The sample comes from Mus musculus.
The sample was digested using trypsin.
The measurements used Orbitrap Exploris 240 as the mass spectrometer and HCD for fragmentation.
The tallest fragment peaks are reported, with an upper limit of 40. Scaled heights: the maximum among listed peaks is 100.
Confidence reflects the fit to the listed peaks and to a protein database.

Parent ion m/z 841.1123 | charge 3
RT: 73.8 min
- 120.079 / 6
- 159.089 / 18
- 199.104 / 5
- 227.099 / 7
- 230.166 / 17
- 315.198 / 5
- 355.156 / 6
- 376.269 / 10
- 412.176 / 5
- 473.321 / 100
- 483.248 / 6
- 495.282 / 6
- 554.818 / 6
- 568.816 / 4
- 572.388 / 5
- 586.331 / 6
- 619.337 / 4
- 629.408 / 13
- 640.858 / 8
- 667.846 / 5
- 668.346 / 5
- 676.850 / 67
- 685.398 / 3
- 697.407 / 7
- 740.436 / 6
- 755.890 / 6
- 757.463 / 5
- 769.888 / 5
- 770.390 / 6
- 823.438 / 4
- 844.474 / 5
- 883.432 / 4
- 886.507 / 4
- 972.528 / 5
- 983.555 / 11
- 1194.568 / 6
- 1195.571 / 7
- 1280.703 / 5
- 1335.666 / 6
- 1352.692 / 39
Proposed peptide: [+229.1629]-TVRQFQFTDWPEQGVPK[+229.1629]
Posterior probability: 99%
Close rivals: none in contention
Formula: C111[13C]8H179N27[15N]2O31; Calculated mass: 2520.3531 Da; Mass error: -15.1 ppm; Share of listed intensity explained: 85%; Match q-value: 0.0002; Taxon: Mus musculus; Observed mass: 2520.315 Da; Order taken from the database: T1-Q6
What each peak is: y1 = 376.269, y2 = 473.321, y3 = 572.388, y4 = 629.408, y5 = 757.463, y6 = 886.507, y7 = 983.555, b6++ = 495.282, b7++ = 568.816, b8++ = 619.337, b9 = 1352.692, b9++ = 676.850, b10++ = 769.888, y5-NH3 = 740.436, b4-NH3 = 697.407, b5-NH3 = 844.474, b6-NH3 = 972.528, b9-NH3 = 1335.666, b9-H2O++ = 667.846, internal PE-CO = 199.104, internal PE = 227.099, internal PEQ = 355.156, internal PEQG = 412.176, Imm-F = 120.079, Imm-W = 159.089, whole tag = 230.166, b9-H2O++ isotope = 668.346, b10++ isotope = 770.390